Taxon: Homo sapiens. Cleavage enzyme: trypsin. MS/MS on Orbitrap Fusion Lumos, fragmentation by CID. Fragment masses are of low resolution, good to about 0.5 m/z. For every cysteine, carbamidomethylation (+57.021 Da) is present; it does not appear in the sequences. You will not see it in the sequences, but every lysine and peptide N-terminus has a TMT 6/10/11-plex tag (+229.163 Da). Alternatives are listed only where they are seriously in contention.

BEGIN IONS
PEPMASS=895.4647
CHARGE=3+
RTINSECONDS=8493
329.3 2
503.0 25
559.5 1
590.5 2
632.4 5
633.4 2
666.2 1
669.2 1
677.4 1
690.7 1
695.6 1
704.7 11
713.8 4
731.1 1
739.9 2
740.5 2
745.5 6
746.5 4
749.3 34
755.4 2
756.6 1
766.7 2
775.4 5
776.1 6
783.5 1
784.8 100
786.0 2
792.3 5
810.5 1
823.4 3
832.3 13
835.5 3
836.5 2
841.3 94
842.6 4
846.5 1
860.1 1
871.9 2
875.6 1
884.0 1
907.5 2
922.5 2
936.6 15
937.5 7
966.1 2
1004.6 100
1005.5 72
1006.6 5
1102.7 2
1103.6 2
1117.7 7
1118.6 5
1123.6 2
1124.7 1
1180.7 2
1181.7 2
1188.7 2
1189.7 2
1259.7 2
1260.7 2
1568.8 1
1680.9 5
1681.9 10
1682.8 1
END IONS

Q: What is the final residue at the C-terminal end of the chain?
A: Arginine (R)

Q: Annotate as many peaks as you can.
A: 329.3 is b1, 503.0 is y10^2, 677.4 is b5, 704.7 is b13-H2O^2, 749.3 is b14^2, 775.4 is b15-H2O^2, 784.8 is b15^2, 832.3 is b16-H2O^2 or b16-NH3^2, 835.5 is b7, 836.5 is b7 M+1, 841.3 is b16^2, 907.5 is y9, 936.6 is b8, 937.5 is b8 M+1, 1004.6 is y10, 1005.5 is y10 M+1, 1117.7 is y11, 1118.6 is y11 M+1, 1259.7 is y13, 1680.9 is b16

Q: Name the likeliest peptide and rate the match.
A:
* VSSSSGTTPFSSAAALPPGSYASLGR (confidence 99%)

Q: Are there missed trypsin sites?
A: Missed cleavages: none.

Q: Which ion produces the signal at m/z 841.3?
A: The signal at m/z 841.3 corresponds to b16^2, namely the first 16 residues (VSSSSGTTPFSSAAAL), charge 2+.